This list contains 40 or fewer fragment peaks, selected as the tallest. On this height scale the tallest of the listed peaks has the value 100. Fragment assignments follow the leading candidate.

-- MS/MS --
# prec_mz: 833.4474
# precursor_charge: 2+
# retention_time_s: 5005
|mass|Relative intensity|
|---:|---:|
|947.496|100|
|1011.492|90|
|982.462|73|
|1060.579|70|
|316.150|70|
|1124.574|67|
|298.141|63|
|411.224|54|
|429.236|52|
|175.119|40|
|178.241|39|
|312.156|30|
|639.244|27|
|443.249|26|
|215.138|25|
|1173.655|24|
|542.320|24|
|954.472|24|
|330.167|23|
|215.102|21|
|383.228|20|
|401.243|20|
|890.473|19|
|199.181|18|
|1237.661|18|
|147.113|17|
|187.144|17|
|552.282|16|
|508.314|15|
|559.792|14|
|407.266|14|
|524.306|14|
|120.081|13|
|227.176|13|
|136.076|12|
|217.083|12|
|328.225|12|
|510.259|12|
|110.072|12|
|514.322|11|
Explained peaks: y1 +K at 147.113, y3 +FL at 407.266, y4 +T at 508.314, y9 at 954.472, y10 +G at 1011.492, y11 +I at 1124.574, y12 +I at 1237.661, b2 +VD at 215.102, b3 +T at 316.150, b4 +L at 429.236, b5 +I at 542.320, y9-CH4SO at 890.473, y10-CH4SO at 947.496, y11-CH4SO at 1060.579, b3-H2O at 298.141, b4-H2O at 411.224, b5-H2O at 524.306, a4 at 401.243, a5 at 514.322, int. TL-CO at 187.144, int. LI-CO at 199.181, int. TL at 215.138, int. DT at 217.083, int. LI at 227.176, int. DTL-H2O at 312.156, int. TLI at 328.225, int. DTL at 330.167, int. DTLI at 443.249, Imm-F at 120.081
Leading candidate: VDTLIIGGGM(ox)ANTFLK
Confidence: 99%
Other possibilities: none
Modified residues: oxidation on M10 | Elemental formula: C74H124N18O23S | Precursor error: -0.3 ppm | Share of listed intensity explained: 77% | Backbone bonds with an ion: 9 of 15 | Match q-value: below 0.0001 | Precursor neutral mass: 1664.880 Da

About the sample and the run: This sample is of Moorella thermoacetica ATCC 39073 origin. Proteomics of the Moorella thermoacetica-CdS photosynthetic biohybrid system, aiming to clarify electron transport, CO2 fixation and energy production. Experimental condition: strain: ATCC 39073. Digestion of the proteins employed trypsin. The instrument in this experiment was Orbitrap Fusion Lumos; ions were fragmented by HCD.